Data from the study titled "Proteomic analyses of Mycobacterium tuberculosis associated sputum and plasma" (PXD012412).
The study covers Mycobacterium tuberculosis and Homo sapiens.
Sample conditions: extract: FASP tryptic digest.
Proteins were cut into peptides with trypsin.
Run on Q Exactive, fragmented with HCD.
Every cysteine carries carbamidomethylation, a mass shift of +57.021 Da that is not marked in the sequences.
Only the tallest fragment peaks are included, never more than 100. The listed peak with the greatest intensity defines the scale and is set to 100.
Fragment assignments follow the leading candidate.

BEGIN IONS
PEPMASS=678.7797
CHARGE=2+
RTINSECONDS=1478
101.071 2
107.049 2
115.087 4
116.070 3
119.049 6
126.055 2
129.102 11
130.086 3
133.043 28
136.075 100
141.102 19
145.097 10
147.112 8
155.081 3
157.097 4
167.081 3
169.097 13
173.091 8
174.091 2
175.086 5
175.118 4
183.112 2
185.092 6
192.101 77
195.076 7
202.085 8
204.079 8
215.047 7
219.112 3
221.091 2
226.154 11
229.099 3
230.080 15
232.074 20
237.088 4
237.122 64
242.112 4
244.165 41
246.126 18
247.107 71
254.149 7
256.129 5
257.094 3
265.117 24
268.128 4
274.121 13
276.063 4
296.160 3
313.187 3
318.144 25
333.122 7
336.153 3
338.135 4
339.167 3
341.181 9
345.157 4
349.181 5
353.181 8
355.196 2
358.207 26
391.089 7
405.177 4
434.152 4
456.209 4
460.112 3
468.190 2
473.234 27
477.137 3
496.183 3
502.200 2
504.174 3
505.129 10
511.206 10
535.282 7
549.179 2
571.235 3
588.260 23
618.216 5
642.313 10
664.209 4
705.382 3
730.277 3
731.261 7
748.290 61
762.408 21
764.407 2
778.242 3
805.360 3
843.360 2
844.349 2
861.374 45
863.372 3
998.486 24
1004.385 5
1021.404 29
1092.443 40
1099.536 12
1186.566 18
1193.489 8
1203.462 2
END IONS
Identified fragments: 147.112 y1+ +K | 244.165 y2+ +P | 358.207 y3+ +N | 473.234 y4+ +D | 588.260 y5+ +D | 748.290 y6+ +C | 861.374 y7+ +L | 1021.404 y8+ +C | 511.206 y8++ | 1092.443 y9+ +A | 1193.489 y10+ +T | 265.117 b2+ +YT | 336.153 b3+ +A | 496.183 b4+ +C | 129.102 y1-H2O+ | 130.086 y1-NH3+ | 226.154 y2-H2O+ | 341.181 y3-NH3+ | 456.209 y4-NH3+ | 571.235 y5-NH3+ | 730.277 y6-H2O+ | 731.261 y6-NH3+ | 843.360 y7-H2O+ | 844.349 y7-NH3+ | 1004.385 y8-NH3+ | 502.200 y8-H2O++ | 247.107 b2-H2O+ | 318.144 b3-H2O+ | 237.122 a2+ | 468.190 a4+ | 145.097 int TA-CO | 155.081 int TA-H2O | 173.091 int TA | 204.079 int AC-CO | 232.074 int AC | 246.126 int CL-CO | 274.121 int CL | 276.063 int CD | 333.122 int TAC | 345.157 int ACL | 391.089 int CDD | 434.152 int CLC | 504.174 int LCDD | 505.129 int CDDN | 549.179 int CLCD | 133.043 imm(C(cam)) | 136.075 imm(Y)
First choice: YTACLCDDNPK
P(correct): 99%
Mods: only the fixed ones
Molecular formula: C55H85N15O21S2
Explained intensity: 68%
Backbone bonds with an ion: 10 of 10
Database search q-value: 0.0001
Protein: Prolactin-inducible protein (PIP, P12273)
Organism: Homo sapiens
Measured neutral mass: 1355.545 Da
Order taken from the database: none